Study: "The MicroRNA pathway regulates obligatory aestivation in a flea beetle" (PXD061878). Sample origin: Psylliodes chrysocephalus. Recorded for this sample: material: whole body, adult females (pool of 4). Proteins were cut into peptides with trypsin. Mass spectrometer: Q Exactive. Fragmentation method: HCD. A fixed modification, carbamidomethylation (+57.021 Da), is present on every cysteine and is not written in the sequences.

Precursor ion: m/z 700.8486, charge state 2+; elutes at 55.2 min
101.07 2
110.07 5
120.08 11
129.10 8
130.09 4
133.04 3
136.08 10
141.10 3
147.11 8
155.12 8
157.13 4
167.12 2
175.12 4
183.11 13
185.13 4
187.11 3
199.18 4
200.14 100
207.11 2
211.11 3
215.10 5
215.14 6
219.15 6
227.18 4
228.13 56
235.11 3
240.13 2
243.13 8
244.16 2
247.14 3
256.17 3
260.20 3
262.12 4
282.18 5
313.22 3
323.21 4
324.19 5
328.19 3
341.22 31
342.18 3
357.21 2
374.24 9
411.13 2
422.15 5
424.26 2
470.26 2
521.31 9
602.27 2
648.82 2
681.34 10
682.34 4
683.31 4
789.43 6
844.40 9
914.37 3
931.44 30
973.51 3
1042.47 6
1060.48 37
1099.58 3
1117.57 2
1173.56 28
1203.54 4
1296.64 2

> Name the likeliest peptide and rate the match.
* NLLESYCFNIK: confident, 99%

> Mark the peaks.
120.08 immonium F
129.10 y1-H2O
130.09 y1-NH3
133.04 immonium C(cam)
136.08 immonium Y
147.11 y1
199.18 int(LL-CO)
200.14 a2
211.11 b2-NH3
215.14 int(LE-CO)
227.18 int(LL)
228.13 b2
243.13 int(LE)
260.20 y2
262.12 int(FN)
313.22 a3
323.21 b3-H2O
324.19 b3-NH3
341.22 b3
357.21 y3-NH3
374.24 y3
411.13 int(SYC)
422.15 int(CFN)
470.26 b4
521.31 y4
681.34 y5
844.40 y6
931.44 y7
1042.47 y8-H2O
1060.48 y8
1173.56 y9

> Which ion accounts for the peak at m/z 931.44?
You are looking at y7 at m/z 931.44, which corresponds to the last 7 residues (SYCFNIK), charge 1+.

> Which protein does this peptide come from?
Heat shock 70 kDa protein cognate 4 (PSYICH_LOCUS11085, A0A9P0D3D0), residues 541 to 551.